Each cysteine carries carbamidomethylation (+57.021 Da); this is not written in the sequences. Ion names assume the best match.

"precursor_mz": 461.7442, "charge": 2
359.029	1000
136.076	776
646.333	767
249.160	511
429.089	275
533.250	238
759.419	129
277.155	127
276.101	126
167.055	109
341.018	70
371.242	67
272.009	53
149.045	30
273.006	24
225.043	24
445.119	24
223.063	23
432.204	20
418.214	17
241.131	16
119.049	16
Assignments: {"imm. Y": 136.076, "a2": 249.160, "y2": 276.101, "b2": 277.155, "int(LTR)": 371.242, "y3": 432.204, "y4": 533.250, "y5": 646.333, "y6": 759.419}
Suggested sequence: YLLTRPC (0.50) or YILTRPC (0.50)
These differ only by I and L, which have the same mass.

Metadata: Digestion protease: trypsin. Which instrument? Q Exactive Plus.